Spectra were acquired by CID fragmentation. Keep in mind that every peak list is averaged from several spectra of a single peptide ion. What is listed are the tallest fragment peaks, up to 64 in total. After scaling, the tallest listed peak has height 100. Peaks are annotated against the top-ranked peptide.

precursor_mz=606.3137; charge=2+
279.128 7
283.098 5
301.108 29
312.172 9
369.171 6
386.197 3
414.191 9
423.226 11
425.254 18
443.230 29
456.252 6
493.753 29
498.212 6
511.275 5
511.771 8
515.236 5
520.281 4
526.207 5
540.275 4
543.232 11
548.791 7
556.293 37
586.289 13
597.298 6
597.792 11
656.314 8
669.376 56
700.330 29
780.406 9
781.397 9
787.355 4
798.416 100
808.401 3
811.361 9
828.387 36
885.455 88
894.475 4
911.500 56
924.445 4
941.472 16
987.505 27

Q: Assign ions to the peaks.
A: 312.17 y2 +HR, 425.25 y3 +L, 556.29 y4 +M, 669.38 y5 +L, 798.42 y6 +E, 911.50 y7 +I, 456.25 y7²⁺, 520.28 y8²⁺ +Q, 548.79 y9²⁺ +G, 301.11 b3 +DGQ, 414.19 b4 +I, 543.23 b5 +E, 656.31 b6 +L, 787.36 b7 +M, 780.41 y6-H2O, 781.40 y6-NH3, 894.48 y7-NH3, 511.28 y8-H2O²⁺, 511.77 y8-NH3²⁺, 540.28 y9-NH3²⁺, 283.10 b3-H2O, 526.21 b5-NH3, 386.20 a4, 515.24 a5, 597.30 precursor-H2O²⁺, 597.79 precursor-NH3²⁺

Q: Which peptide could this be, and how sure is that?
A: DGQIELMLHR
Match confidence: 99%
Close rivals: none

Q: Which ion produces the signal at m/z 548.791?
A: The ion y9²⁺ gives the peak at m/z 548.791; it corresponds to the last 9 residues (GQIELMLHR), charge 2+.

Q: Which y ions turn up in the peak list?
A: y2, y3, y4, y5, y6, y7, y8 and y9.

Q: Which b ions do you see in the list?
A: b3, b4, b5, b6 and b7.

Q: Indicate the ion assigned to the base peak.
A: m/z 798.416 = y6; the last 6 residues (ELMLHR), charge 1+.